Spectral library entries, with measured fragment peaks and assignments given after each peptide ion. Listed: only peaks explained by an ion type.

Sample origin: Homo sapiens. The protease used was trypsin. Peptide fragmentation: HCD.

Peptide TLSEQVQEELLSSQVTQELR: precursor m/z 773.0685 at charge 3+
175.119 26 y1
187.144 64 a2
201.124 9 internal LS
215.139 22 b2
216.098 11 internal SQ
228.133 7 internal QV
258.110 12 internal EQ
259.094 7 internal EE
288.203 22 y2
387.150 9 internal QEE
417.245 12 y3
545.305 18 y4
559.275 12 b5
640.335 12 b6-H2O
646.351 89 y5
658.343 16 b6
745.420 65 y6
786.400 9 b7
856.444 10 y7-NH3
873.482 32 y7
915.442 9 b8
960.512 48 y8
1026.474 14 b9-H2O
1029.524 9 y9-H2O
1030.529 10 y9-H2O+i
1044.488 30 b9
1047.542 100 y9
1139.563 9 b10-H2O
1140.550 8 b10-NH3
1157.572 17 b10
1160.626 33 y10
1273.713 11 y11
Assignment confidence: 0.99